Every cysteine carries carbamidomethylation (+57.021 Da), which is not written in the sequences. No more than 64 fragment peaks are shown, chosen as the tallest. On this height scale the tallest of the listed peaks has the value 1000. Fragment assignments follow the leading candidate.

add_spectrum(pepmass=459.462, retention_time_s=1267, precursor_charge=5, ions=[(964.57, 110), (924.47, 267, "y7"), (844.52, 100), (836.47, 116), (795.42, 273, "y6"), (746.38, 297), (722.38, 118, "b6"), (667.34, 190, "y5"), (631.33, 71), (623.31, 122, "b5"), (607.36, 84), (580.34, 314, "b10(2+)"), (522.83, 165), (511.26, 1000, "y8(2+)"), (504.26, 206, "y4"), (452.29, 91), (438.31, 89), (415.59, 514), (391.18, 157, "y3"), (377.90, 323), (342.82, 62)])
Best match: DLKEHVIKPVIPEKYLDEK
Conf.: 99%
Mods: none
Formula: C106H173N25O31
Monoisotopic mass: 2292.2729 Da
Share of listed intensity explained: 57%

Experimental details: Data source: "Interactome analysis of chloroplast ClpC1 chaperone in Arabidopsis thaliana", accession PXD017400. Species: Arabidopsis thaliana. Conditions of this sample: material: rosette leaf, StrepTactin affinity eluate. The proteins had been digested by trypsin. Instrument: Q Exactive.